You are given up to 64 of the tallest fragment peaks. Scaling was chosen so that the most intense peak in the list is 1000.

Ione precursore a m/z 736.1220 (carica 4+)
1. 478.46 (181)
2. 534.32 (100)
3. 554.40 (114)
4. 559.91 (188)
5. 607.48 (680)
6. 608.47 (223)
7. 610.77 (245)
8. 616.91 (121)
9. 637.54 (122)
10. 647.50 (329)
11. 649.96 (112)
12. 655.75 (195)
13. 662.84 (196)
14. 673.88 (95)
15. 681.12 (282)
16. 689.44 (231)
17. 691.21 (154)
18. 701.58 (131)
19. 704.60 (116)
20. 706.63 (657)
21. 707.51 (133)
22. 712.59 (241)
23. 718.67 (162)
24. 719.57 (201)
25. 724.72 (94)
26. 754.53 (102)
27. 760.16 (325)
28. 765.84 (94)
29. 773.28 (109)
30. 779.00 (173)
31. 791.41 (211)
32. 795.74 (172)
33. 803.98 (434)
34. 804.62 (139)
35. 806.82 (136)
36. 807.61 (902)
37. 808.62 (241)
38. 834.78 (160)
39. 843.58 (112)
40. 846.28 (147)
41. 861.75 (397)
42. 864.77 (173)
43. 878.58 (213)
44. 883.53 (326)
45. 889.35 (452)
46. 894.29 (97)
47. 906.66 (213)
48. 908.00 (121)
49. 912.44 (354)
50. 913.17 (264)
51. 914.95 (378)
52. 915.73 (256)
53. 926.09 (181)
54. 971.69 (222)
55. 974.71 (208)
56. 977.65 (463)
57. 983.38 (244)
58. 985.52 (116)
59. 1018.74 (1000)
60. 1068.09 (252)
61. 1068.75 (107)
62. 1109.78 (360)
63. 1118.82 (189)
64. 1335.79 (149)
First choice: YLQEIC(+57.02)AVDQDFVKNPDVTVEAFLK
Reliability: 99%
PTMs: carbamidomethylation on C6 | Monoisotopic mass: 2940.4579 Da | Precursor mass error: +0.3 ppm | Matched intensity: 54% | Backbone bonds with an ion: 14 of 24 | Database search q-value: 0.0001 | Protein: Elongation factor Ts (tsf, A6QGF7) | Observed mass: 2940.459 Da | Order not fixed by the main ion series: Y1-L2, Q3-E4, C6-A7, D9-Q10, F12-V13, K14-N15, P16-D17, A22-K25
Peak identities:
| m/z | ion |
|---|---|
| 478.46 | y4 |
| 534.32 | b4 |
| 559.91 | y10++ |
| 607.48 | y5 |
| 608.47 | y5 13C |
| 647.50 | b5 |
| 681.12 | y12++ |
| 706.63 | y6 |
| 707.51 | y6 13C |
| 791.41 | b13++ |
| 807.61 | y7 |
| 808.62 | y7 13C |
| 861.75 | y15++ |
| 878.58 | b7 |
| 889.35 | y23+++ |
| 906.66 | y8 |
| 912.44 | b15++ |
| 977.65 | b8 |
| 983.38 | y17++ |
| 1018.74 | b17++ |
| 1068.09 | b18++ or y19++ |
| 1109.78 | b19-H2O++ |
| 1118.82 | y10 or b19++ |
| 1335.79 | b11 |

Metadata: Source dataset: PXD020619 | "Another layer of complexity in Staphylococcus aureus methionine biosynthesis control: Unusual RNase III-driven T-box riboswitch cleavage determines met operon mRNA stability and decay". Organism(s): Staphylococcus aureus subsp. aureus str. Newman. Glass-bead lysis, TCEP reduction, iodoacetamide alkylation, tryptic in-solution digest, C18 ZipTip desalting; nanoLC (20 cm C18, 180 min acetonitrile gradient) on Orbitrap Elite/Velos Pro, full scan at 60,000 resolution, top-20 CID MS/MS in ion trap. Enzymatic digestion was performed using trypsin. The fragments were produced by CID. MS2 resolution: low (0.5 m/z tolerance).